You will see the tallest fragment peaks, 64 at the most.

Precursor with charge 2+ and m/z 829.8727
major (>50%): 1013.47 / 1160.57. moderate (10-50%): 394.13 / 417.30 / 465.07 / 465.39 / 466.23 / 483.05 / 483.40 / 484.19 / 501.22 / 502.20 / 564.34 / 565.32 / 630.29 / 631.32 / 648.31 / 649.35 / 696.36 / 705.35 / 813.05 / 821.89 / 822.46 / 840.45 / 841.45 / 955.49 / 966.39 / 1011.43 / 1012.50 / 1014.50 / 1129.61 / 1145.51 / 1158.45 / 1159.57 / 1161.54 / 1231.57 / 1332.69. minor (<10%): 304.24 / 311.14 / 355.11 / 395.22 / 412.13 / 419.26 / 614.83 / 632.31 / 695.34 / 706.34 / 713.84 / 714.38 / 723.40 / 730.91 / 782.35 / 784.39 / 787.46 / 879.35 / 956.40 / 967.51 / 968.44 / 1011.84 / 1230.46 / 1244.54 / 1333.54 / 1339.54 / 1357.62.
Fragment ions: 304.24 = y2 +ER, 417.30 = y3 +I, 564.34 = y4 +F, 695.34 = y5 +M, 782.35 = y6 +S, 1011.43 = y9 +GDG, 1158.45 = y10 +F, 501.22 = b5, 648.31 = b6 +F, 705.35 = b7 +G, 822.46 = y7-NH3, 311.14 = b3-H2O, 412.13 = b4-H2O, 483.40 = b5-H2O, 484.19 = b5-NH3, 630.29 = b6-H2O, 706.34 = b7 iso1
Putative peptide: EAQTAFGDGSMFIER
Confidence: 99%
Modifications: none; Theoretical neutral mass: 1657.7406 Da; Error: -5.9 ppm; Intensity explained: 22%; From protein: Pyruvate carboxylase (AB1Y20_000691, A0AB34K658); Position in protein: 232-246; Neutral mass: 1657.731 Da; Residues the ladder does not order: E1-A5, D8-G9, E14-R15

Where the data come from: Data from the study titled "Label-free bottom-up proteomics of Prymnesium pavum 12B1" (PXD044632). In terms of species, the sample is from Prymnesium parvum. Recorded for this sample: strain: 12B1; material: lyophilized cell pellet; extract: tryptic peptides (urea/SDS lysate). enzyme=trypsin. Acquisition details: instrument Orbitrap Fusion, fragmentation CID. The fragment scans are low resolution (about ±0.5 m/z).